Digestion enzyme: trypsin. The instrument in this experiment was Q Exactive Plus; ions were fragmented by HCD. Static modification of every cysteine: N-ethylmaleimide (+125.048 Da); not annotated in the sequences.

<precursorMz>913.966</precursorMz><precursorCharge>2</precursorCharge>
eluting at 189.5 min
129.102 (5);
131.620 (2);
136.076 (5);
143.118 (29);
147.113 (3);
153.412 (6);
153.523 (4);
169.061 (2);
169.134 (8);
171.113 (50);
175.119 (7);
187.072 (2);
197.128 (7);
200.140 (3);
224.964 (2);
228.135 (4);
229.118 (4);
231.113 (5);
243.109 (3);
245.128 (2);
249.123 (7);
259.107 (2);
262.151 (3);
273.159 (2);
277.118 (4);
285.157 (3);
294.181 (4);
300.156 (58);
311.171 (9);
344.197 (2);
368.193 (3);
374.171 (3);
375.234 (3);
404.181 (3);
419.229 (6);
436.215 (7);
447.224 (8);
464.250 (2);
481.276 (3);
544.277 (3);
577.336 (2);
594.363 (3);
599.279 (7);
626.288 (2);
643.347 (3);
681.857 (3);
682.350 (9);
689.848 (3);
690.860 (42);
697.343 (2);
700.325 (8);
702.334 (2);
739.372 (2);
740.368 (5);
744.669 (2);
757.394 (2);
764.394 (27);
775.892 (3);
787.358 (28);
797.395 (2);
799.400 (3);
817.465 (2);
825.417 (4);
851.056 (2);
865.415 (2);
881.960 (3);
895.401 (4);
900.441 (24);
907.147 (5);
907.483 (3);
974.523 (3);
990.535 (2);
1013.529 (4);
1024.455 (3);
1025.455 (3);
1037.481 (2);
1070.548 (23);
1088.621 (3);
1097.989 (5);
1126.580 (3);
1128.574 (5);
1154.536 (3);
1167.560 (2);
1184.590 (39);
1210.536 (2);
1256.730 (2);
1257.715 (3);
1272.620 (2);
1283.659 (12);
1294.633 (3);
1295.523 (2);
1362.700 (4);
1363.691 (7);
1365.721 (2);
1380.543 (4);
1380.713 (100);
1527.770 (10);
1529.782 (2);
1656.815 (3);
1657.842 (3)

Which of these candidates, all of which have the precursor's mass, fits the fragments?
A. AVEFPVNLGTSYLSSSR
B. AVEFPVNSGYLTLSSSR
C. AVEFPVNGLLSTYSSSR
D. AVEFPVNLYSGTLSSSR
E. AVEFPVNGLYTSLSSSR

C fits best. The b and y ions that match come to 19 for A, 17 for B, 22 for C, 17 for D and 19 for E.

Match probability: 0.99
Annotated peaks: 136.08 (imm(Y)), 143.12 (a2), 169.13 (internal PV-CO), 171.11 (b2), 175.12 (y1), 197.13 (internal PV), 229.12 (internal VE), 245.13 (y2-NH3), 249.12 (internal EF-CO), 259.11 (internal EF-H2O), 262.15 (y2), 277.12 (internal EF), 285.16 (internal NGL), 300.16 (b3), 311.17 (internal PVN), 344.20 (internal FPV), 368.19 (internal PVNG), 374.17 (internal EFP), 419.23 (a4), 436.22 (y4), 447.22 (b4), 481.28 (internal PVNGL), 544.28 (b5), 594.36 (internal PVNGLL), 599.28 (y5), 643.35 (b6), 681.86 (y13-H2O++), 682.35 (y13-NH3++), 690.86 (y13++), 700.33 (y6), 739.37 (b7-H2O), 740.37 (b7-NH3), 757.39 (b7), 764.39 (y14++), 787.36 (y7), 900.44 (y8), 1013.53 (y9), 1070.55 (y10), 1167.56 (y11-NH3), 1184.59 (y11), 1283.66 (y12), 1362.70 (y13-H2O), 1363.69 (y13-NH3), 1380.71 (y13), 1527.77 (y14), 1656.82 (y15)